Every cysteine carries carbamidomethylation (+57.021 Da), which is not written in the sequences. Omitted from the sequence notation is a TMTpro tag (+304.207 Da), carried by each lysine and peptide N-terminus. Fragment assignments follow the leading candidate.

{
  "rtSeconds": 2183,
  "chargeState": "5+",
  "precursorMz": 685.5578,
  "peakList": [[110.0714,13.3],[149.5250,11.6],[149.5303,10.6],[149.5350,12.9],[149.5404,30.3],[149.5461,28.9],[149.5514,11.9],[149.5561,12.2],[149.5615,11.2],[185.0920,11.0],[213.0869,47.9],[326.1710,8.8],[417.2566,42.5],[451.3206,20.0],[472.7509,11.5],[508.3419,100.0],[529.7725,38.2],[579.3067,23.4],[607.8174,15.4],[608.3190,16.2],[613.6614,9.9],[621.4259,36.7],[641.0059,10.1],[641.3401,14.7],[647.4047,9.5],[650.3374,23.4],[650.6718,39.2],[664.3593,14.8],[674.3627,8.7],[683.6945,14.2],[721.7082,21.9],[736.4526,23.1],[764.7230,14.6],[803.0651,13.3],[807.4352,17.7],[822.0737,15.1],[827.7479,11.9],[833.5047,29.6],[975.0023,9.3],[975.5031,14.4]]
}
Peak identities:
508.3419	y2
213.0869	internal PD
417.2566	y5++
650.6718	b16+++ iso1
529.7725	b7++
621.4259	y3
833.5047	y5
579.3067	b8++
650.3374	b16+++
736.4526	y4
451.3206	y1
807.4352	b5
608.3190	b9++ iso1
607.8174	b9++
664.3593	b10++
975.5031	b16++ iso1
110.0714	imm. H
472.7509	b6++
185.0920	internal PD-CO
647.4047	b4
975.0023	b16++
326.1710	internal PDL
Sequence: SIAACHNVGLLAHDGQVNEDGQPDLGK (secure, 99%)
Calculated monoisotopic mass: 3422.7498 Da
Mass error: +0.8 ppm
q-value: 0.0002
From protein: Cytochrome c oxidase assembly factor 7 (COA7, Q96BR5)
Residues: 107-133
Protein's organism: Homo sapiens
Stretches of unproven order: S1-A4, L11-Q16, V17-Q22

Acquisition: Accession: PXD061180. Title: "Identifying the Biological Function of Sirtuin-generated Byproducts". This sample is of Homo sapiens origin. The sample: strain: HCT116; material: cell lysate; extract: soluble fraction after 48-58 °C heat gradient; multiplexed treatments: water control, O-acetyl-ADP-ribose, ADP-ribose, nicotinamide, NAD, AMP (1 mM each). Digestion: trypsin. Spectra were recorded on Orbitrap Fusion Lumos using HCD fragmentation.